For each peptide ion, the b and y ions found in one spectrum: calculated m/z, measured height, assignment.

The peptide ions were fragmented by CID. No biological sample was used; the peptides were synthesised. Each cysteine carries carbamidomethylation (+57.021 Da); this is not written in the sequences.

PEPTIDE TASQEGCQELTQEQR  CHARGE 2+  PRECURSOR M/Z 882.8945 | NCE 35
303.18, int 14 "y2"
388.18, int 2 "b4"
432.22, int 30 "y3"
517.23, int 9 "b5"
560.28, int 45 "y4"
574.25, int 2 "b6"
661.33, int 91 "y5"
689.31, int 6 "y11^2"
734.28, int 4 "b7"
753.34, int 22 "y12^2"
774.41, int 41 "y6"
796.85, int 100 "y13^2"
832.37, int 3 "y14^2"
862.34, int 7 "b8"
903.45, int 28 "y7"
991.38, int 14 "b9"
1031.51, int 20 "y8"
1104.46, int 30 "b10"
1191.54, int 12 "y9"
1205.51, int 14 "b11"
1248.56, int 54 "y10"
1333.57, int 17 "b12"
1377.61, int 22 "y11"
1462.61, int 10 "b13"
1590.67, int 9 "b14"
1592.70, int 2 "y13"

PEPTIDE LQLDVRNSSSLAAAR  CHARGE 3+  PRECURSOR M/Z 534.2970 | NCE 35
242.15, int 12 "b2"
317.19, int 2 "y3"
355.23, int 2 "b3"
388.23, int 7 "y4"
463.76, int 2 "b8^2"
470.26, int 2 "b4"
501.31, int 3 "y5"
507.27, int 3 "b9^2"
516.78, int 4 "y10^2"
550.79, int 2 "b10^2"
566.32, int 19 "y11^2"
588.35, int 5 "y6"
607.33, int 3 "b11^2"
623.83, int 11 "y12^2"
675.38, int 2 "y7"
680.37, int 100 "y13^2"
744.40, int 5 "y14^2"

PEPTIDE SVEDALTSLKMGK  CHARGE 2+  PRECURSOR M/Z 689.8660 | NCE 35
204.13, int 5 "y2"
316.15, int 9 "b3"
332.20, int 3 "y6^2"
335.17, int 29 "y3"
431.18, int 11 "b4"
439.26, int 3 "y8^2"
463.27, int 26 "y4"
474.78, int 11 "y9^2"
502.21, int 21 "b5"
532.29, int 18 "y10^2"
576.35, int 23 "y5"
588.30, int 26 "b11^2"
596.82, int 88 "y11^2"
615.30, int 15 "b6"
616.81, int 8 "b12^2"
646.35, int 27 "y12^2"
663.39, int 59 "y6"
716.35, int 9 "b7"
764.43, int 100 "y7"
803.38, int 3 "b8"
877.52, int 58 "y8"
916.46, int 5 "b9"
948.55, int 33 "y9"
1044.56, int 5 "b10"
1063.58, int 38 "y10"
1175.60, int 20 "b11"
1192.62, int 32 "y11"
1232.62, int 9 "b12"

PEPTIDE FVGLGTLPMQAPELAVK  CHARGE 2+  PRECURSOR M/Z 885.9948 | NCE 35
417.25, int 2 "b4"
474.27, int 1 "b5"
542.30, int 1 "y10^2"
575.32, int 3 "b6"
656.40, int 10 "y6"
688.40, int 18 "b7"
727.43, int 7 "y7"
734.42, int 2 "y14^2"
855.49, int 2 "y8"
1044.55, int 2 "b10"
1083.59, int 100 "y10"
1115.59, int 3 "b11"
1196.67, int 10 "y11"
1297.72, int 5 "y12"
1354.74, int 10 "y13"
1454.77, int 1 "b14"
1525.81, int 2 "b15"
1624.88, int 1 "b16"

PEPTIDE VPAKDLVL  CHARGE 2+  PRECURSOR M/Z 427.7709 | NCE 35
132.10, int 6 "y1"
197.13, int 3 "b2"
231.17, int 2 "y2"
312.69, int 3 "b6^2"
362.22, int 22 "b7^2"
378.24, int 100 "y7^2"
396.26, int 1 "b4"
587.38, int 1 "y5"
624.37, int 6 "b6"
658.41, int 13 "y6"
723.44, int 27 "b7"
755.47, int 9 "y7"

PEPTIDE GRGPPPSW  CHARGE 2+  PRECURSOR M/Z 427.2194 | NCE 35
184.61, int 3 "b4^2"
205.10, int 52 "y1"
214.13, int 4 "b2"
233.13, int 9 "b5^2"
271.15, int 3 "b3"
281.66, int 25 "b6^2"
292.13, int 6 "y2"
325.17, int 8 "b7^2"
368.20, int 12 "b4"
389.18, int 19 "y3"
465.26, int 20 "b5"
486.23, int 10 "y4"
562.31, int 7 "b6"
583.29, int 3 "y5"
640.31, int 5 "y6"
649.34, int 100 "b7"

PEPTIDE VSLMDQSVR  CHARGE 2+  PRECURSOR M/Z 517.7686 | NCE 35
175.12, int 9 "y1"
187.11, int 15 "b2"
245.14, int 5 "y4^2"
274.19, int 8 "y2"
300.19, int 16 "b3"
361.22, int 22 "y3"
368.18, int 2 "y6^2"
424.72, int 89 "y7^2"
431.23, int 15 "b4"
468.23, int 14 "y8^2"
489.28, int 31 "y4"
546.26, int 12 "b5"
604.30, int 94 "y5"
674.32, int 7 "b6"
735.35, int 100 "y6"
761.35, int 4 "b7"
848.43, int 72 "y7"
860.42, int 7 "b8"
935.46, int 22 "y8"

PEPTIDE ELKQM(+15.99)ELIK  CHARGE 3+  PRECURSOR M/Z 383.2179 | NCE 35
130.60, int 3 "y2^2"
147.11, int 10 "y1"
260.20, int 13 "y2"
325.18, int 9 "y5^2"
371.23, int 100 "b3"
373.28, int 18 "y3"
389.21, int 2 "y6^2"
444.73, int 4 "b7^2"
453.26, int 21 "y7^2"
502.32, int 19 "y4"
649.36, int 3 "y5"

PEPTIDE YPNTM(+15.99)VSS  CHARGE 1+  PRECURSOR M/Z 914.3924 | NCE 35
261.12, int 2 "b2"
375.17, int 9 "b3"
439.19, int 8 "y4"
476.21, int 21 "b4"
540.23, int 3 "y5"
623.25, int 43 "b5"
654.28, int 3 "y6"
722.32, int 100 "b6"
751.33, int 20 "y7"
809.35, int 33 "b7"

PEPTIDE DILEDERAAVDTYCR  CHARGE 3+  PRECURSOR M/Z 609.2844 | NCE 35
229.12, int 13 "b2"
300.13, int 1 "y4^2"
335.15, int 5 "y2"
342.20, int 6 "b3"
407.18, int 8 "y6^2"
436.21, int 2 "b7^2"
442.70, int 3 "y7^2"
471.24, int 8 "b4"
498.21, int 15 "y3"
507.25, int 39 "b9^2"
556.78, int 33 "b10^2"
586.27, int 3 "b5"
599.26, int 12 "y4"
614.30, int 8 "b11^2"
620.79, int 4 "y10^2"
664.82, int 24 "b12^2"
678.30, int 12 "y11^2"
714.29, int 33 "y5"
715.31, int 14 "b6"
742.83, int 32 "y12^2"
746.35, int 6 "b13^2"
799.37, int 100 "y13^2"
813.36, int 14 "y6"
826.37, int 2 "b14^2"
871.42, int 2 "b7"
884.39, int 2 "y7"
942.45, int 6 "b8"
1013.49, int 14 "b9"
1112.56, int 2 "b10"

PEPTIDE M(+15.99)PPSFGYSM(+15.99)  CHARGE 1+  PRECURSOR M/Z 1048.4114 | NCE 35
416.15, int 3 "y3"
429.18, int 4 "b4"
473.17, int 3 "y4"
576.25, int 13 "b5"
620.24, int 19 "y5"
633.27, int 7 "b6"
707.27, int 2 "y6"
796.33, int 40 "b7"
804.32, int 100 "y7"
883.37, int 29 "b8"
901.38, int 13 "y8"

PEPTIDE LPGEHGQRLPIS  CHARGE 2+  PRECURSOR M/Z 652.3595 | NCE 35
211.14, int 6 "b2"
316.19, int 12 "y3"
397.21, int 7 "b4"
429.27, int 5 "y4"
438.23, int 14 "b8^2"
454.26, int 18 "y8^2"
494.77, int 28 "b9^2"
518.78, int 6 "y9^2"
534.27, int 17 "b5"
543.30, int 38 "b10^2"
547.29, int 49 "y10^2"
585.37, int 48 "y5"
591.29, int 14 "b6"
595.82, int 100 "y11^2"
599.84, int 93 "b11^2"
713.43, int 6 "y6"
719.35, int 5 "b7"
770.45, int 34 "y7"
875.45, int 11 "b8"
907.51, int 29 "y8"
988.53, int 35 "b9"
1036.55, int 6 "y9"
1085.59, int 2 "b10"
1093.57, int 14 "y10"
1190.63, int 2 "y11"
1198.67, int 2 "b11"